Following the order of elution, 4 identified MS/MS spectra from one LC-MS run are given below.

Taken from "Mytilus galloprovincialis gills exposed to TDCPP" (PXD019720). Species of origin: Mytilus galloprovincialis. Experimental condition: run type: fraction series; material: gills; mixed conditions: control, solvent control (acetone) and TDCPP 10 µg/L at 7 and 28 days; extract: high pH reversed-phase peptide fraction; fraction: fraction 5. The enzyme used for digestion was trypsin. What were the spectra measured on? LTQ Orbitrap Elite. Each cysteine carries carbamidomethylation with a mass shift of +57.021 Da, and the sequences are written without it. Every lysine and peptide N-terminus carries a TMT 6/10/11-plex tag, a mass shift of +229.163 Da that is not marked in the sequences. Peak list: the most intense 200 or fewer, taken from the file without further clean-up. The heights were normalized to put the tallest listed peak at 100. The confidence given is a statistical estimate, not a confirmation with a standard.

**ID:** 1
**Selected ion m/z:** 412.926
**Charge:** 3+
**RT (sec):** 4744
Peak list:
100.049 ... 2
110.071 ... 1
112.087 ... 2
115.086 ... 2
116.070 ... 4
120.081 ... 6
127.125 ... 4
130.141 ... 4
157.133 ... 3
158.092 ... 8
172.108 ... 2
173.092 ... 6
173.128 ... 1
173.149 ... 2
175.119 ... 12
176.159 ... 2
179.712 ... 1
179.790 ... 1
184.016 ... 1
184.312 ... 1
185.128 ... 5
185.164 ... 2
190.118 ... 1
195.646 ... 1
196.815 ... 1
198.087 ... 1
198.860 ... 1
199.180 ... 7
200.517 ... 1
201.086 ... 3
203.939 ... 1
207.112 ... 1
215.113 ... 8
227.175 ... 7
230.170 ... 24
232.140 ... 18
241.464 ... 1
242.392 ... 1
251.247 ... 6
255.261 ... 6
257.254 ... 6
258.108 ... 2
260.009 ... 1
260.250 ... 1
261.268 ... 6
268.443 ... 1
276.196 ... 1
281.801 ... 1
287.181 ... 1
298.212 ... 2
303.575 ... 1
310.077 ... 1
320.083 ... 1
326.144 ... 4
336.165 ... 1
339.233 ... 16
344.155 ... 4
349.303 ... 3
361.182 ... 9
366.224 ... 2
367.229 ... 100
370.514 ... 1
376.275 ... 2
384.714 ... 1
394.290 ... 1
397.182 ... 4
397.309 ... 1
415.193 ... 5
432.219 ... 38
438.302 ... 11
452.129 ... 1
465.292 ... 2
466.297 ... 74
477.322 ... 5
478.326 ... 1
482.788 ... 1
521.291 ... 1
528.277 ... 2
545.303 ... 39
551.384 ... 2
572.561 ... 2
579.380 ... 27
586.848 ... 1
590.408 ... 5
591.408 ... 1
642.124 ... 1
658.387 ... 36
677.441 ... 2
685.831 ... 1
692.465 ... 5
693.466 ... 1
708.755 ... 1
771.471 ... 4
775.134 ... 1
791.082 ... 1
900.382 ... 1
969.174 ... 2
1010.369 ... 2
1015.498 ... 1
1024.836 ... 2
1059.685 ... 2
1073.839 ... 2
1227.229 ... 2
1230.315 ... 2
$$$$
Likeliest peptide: HVILLAEGR
ID confidence: secure, 99%
Annotation:
367.23: b(1)
466.30: b(2)
545.30: y(5)
432.22: y(4)
658.39: y(6)
579.38: b(3)
230.17: cleaved tag
232.14: y(2)
339.23: a(1)
175.12: y(1)
438.30: a(2)
361.18: y(3)
158.09: y(1)-NH3
215.11: y(2)-NH3
199.18: internal IL-CO
227.18: internal IL
173.09: internal AE-CO
692.47: b(4)
185.13: internal LA
415.19: y(4)-NH3
344.16: y(3)-NH3
771.47: y(7)
130.14: tag reporter
127.13: tag reporter
201.09: internal AE
157.13: internal LA-CO
298.21: internal LLA
528.28: y(5)-NH3
551.38: a(3)
112.09: R-NH3 immonium
258.11: internal AEG
110.07: H immonium
693.47: b(4) iso1

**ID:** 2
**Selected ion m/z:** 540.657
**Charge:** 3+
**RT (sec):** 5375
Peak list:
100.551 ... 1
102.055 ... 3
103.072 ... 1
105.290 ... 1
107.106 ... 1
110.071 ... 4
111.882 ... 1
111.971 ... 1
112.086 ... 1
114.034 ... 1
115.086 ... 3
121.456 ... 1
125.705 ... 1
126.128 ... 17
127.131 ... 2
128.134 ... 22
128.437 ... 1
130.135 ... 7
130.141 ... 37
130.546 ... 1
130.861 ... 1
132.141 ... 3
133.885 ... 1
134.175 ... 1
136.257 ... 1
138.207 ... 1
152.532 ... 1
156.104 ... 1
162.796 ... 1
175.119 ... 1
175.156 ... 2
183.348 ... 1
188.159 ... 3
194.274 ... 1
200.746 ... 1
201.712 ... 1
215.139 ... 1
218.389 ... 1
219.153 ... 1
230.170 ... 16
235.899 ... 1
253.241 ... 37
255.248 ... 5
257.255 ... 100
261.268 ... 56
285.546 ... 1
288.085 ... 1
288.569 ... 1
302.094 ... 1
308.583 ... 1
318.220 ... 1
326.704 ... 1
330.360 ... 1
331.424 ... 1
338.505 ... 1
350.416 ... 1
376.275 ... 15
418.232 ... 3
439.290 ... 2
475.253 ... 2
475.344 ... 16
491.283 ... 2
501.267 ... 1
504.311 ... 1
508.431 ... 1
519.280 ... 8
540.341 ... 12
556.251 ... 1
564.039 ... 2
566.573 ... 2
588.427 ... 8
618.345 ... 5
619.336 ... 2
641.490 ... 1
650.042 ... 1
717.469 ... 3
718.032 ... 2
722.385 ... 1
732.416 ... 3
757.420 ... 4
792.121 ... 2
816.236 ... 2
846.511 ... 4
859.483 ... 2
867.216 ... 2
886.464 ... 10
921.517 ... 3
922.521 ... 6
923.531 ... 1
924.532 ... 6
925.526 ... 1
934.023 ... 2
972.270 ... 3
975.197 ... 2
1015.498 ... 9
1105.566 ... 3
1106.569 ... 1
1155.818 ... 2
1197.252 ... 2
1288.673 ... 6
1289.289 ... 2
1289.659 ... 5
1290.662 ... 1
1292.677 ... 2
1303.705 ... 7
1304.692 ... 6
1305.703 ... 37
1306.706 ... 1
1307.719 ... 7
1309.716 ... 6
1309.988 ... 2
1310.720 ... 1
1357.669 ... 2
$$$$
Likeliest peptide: GMTVREELVK
ID confidence: secure, 99%
Annotation:
130.14: tag reporter
128.13: tag reporter
126.13: tag reporter
230.17: cleaved tag
475.34: y(2)
376.28: y(1)
886.46: b(6)-NH3
1015.50: b(7)-NH3
588.43: y(3)
519.28: b(3)
130.14: tag reporter
618.35: b(4)
846.51: y(5)
757.42: b(5)-NH3
717.47: y(4)
102.06: E immonium
418.23: b(2)
127.13: tag reporter
491.28: a(3)
501.27: b(3)-H2O
112.09: R-NH3 immonium

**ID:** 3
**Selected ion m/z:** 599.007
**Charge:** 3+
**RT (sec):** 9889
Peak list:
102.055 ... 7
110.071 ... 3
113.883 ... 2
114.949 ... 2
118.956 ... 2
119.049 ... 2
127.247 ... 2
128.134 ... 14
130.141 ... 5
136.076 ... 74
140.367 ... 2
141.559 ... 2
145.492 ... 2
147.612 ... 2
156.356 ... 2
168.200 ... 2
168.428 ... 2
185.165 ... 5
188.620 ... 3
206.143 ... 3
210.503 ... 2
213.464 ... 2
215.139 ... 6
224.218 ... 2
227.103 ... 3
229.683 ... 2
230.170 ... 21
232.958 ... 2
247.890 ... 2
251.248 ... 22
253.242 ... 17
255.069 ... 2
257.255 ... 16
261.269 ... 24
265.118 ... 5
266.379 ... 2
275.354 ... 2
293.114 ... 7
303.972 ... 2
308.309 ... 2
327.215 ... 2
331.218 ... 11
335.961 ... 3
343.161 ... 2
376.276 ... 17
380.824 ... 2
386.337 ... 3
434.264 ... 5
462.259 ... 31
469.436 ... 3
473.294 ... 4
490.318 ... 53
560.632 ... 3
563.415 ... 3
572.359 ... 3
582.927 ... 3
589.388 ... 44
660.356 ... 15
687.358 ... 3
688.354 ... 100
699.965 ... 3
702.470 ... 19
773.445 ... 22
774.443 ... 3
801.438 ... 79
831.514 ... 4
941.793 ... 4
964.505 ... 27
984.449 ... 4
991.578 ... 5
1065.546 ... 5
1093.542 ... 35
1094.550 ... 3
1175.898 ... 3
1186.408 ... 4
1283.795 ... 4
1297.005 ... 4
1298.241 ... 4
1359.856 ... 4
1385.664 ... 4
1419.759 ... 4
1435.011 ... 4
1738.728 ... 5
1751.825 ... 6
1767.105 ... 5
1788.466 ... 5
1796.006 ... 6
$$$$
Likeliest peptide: TMPELYEIVNK
ID confidence: secure, 98%
Annotation:
688.35: b(4)
801.44: b(5)
136.08: Y immonium
490.32: y(2)
589.39: y(3)
1093.54: b(7)
462.26: b(2)
964.51: b(6)
773.45: a(5)
230.17: cleaved tag
702.47: y(4)
376.28: y(1)
660.36: a(4)
128.13: tag reporter
331.22: b(1)
102.06: E immonium
293.11: internal YE
130.14: tag reporter
434.26: a(2)
1065.55: a(7)
265.12: internal YE-CO
831.51: y(5)
473.29: y(2)-NH3
774.44: a(5) iso1
1094.55: b(7) iso1
227.10: internal PE
572.36: y(3)-NH3

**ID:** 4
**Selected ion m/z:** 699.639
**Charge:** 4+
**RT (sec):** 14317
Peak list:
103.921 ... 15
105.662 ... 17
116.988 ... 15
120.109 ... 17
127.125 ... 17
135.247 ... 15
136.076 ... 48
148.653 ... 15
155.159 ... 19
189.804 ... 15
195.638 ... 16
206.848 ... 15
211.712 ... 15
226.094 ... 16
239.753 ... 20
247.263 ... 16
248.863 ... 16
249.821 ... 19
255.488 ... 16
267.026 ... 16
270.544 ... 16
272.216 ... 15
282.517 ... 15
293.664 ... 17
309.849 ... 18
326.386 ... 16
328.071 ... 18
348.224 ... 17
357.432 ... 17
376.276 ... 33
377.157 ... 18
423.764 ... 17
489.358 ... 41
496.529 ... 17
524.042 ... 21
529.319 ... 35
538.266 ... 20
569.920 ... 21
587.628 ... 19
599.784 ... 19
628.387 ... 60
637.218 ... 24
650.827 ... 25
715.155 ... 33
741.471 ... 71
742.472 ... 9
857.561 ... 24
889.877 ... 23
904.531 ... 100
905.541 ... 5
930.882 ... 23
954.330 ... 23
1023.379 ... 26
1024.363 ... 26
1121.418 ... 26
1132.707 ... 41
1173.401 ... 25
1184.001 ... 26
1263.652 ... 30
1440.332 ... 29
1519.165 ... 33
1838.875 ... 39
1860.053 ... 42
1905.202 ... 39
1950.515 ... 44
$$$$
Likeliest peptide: GLEVIYMIDPIDEYAVQQLK
ID confidence: probable, 90%
Annotation:
904.53: b(6)
741.47: b(5)
628.39: b(4)
136.08: Y immonium
489.36: y(2)
529.32: b(3)
376.28: y(1)
127.13: tag reporter
742.47: b(5) iso1
905.54: b(6) iso1